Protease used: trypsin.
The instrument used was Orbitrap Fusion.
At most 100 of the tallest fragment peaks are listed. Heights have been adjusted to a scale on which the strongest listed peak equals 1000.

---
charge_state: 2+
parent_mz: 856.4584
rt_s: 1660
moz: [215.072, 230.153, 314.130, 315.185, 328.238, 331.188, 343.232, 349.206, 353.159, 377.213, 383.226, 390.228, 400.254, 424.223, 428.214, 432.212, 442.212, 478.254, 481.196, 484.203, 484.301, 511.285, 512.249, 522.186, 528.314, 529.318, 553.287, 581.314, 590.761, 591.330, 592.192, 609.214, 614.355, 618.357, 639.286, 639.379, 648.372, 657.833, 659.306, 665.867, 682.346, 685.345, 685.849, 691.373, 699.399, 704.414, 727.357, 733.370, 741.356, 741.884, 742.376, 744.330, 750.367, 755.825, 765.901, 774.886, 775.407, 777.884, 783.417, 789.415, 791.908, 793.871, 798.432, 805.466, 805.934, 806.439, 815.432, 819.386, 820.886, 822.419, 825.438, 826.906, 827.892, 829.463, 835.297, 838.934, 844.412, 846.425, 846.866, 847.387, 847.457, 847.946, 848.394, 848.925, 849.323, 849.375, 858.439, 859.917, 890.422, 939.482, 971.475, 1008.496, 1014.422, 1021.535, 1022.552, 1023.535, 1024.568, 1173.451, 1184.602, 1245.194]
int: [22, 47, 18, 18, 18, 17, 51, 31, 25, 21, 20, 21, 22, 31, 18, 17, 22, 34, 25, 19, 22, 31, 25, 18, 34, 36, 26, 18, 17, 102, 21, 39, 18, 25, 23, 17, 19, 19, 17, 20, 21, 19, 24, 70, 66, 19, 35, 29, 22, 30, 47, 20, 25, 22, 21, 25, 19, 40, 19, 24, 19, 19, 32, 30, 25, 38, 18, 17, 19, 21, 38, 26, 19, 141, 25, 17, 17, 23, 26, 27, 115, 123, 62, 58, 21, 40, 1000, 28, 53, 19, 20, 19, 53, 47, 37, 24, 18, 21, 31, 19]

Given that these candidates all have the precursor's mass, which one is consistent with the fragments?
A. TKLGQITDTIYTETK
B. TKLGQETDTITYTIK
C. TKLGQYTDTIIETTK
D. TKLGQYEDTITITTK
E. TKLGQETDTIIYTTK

C, peptide TKLGQYTDTIIETTK. The matched b and y ions number 10 for A, 9 for B, 18 for C, 13 for D and 11 for E.

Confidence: very high, 99%
Identified fragments: 230.153: b2, 343.232: b3, 349.206: y3, 383.226: b4-17, 400.254: b4, 478.254: y4, 511.285: b5-17, 528.314: b5, 591.330: y5, 682.346: b12^2, 685.345: y12^2, 685.849: y12^2 iso1, 691.373: b6, 704.414: y6, 733.370: y13-17^2, 741.884: y13^2, 774.886: b14-17^2, 775.407: b7-17, 783.417: b14^2, 805.466: y7, 805.934: y14^2, 806.439: y14^2 iso1, 847.457: parent-18^2, 847.946: parent-17^2, 890.422: b8-17, 1008.496: b9, 1021.535: y9, 1184.602: y10